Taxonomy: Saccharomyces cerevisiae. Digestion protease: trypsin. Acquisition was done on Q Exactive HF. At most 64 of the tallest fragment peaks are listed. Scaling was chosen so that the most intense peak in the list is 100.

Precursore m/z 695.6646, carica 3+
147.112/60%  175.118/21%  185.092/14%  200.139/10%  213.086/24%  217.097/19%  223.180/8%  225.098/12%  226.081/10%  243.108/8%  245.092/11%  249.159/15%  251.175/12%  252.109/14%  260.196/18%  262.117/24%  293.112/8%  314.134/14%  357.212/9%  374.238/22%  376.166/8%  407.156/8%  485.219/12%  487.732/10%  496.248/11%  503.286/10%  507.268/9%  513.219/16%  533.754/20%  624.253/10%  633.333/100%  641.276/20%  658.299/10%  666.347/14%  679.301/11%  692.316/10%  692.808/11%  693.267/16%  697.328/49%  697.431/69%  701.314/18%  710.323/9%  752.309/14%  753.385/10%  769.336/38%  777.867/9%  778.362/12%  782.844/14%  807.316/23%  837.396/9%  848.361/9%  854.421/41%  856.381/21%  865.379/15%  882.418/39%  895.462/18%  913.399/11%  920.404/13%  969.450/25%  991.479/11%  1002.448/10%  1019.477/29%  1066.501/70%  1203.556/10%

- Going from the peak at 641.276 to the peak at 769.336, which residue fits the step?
  Between the peaks lies a gap of 128.060, matching glutamine (Q), for which the residue mass is 128.059.

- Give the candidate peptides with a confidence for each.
  - FNNHQQLHPDTSYENIK | confident

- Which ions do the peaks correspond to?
  - 147.112: y1
- 185.092: int PD-CO
- 213.086: int PD
- 245.092: b2-NH3
- 252.109: int NH
- 260.196: y2
- 262.117: b2
- 293.112: int YE
- 314.134: int PDT
- 357.212: y3-NH3
- 374.238: y3
- 407.156: int YEN
- 503.286: y4
- 507.268: int HQQL
- 513.219: b4
- 533.754: y9²⁺
- 624.253: b5-NH3
- 641.276: b5
- 658.299: b11-NH3²⁺
- 666.347: y5
- 693.267: int PDTSYE
- 701.314: b12-H2O²⁺
- 710.323: b12²⁺
- 752.309: b6-NH3
- 769.336: b6
- 782.844: b13-H2O²⁺
- 837.396: y7-NH3
- 854.421: y7
- 856.381: b14²⁺
- 882.418: b7
- 913.399: b15²⁺
- 969.450: y8
- 991.479: a8
- 1002.448: b8-NH3
- 1019.477: b8
- 1066.501: y9
- 1203.556: y10

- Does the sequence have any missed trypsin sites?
  There are none.